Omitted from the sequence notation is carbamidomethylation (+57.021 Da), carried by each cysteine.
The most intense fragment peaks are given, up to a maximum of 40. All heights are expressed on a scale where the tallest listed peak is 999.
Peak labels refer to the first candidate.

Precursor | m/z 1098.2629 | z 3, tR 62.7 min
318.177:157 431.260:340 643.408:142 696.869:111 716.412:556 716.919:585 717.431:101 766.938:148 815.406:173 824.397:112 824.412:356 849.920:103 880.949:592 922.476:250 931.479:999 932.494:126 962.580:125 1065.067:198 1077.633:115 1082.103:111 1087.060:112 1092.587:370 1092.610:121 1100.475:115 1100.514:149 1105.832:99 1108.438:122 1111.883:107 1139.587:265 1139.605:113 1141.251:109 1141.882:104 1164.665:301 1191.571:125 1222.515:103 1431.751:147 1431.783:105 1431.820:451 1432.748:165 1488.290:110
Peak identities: 931.479: b17 2+; 880.949: b16 2+; 716.919: y13 2+ isotope; 716.412: y13 2+; 1431.820: y13; 1092.587: parent-NH3 3+; 824.412: b15 2+; 431.260: y4; 1164.665: y10; 922.476: b17-H2O 2+; 1065.067: b20 2+; 815.406: b15-H2O 2+; 1432.748: b13 isotope; 318.177: y3; 766.938: y14 2+; 1431.751: b13; 643.408: y6; 962.580: y8; 1488.290: b27 2+
Top hit: TFTVTEKPEVIDASELTPAVTTYK[Formyl]LVINGK
Conf.: weak
Other possibilities: none
Precursor neutral mass: 3291.767 Da

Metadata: The sample was obtained from Candidatus Lokiarchaeum ossiferum. Proteolysis: trypsin. Measurements were performed with timsTOF HT as the instrument.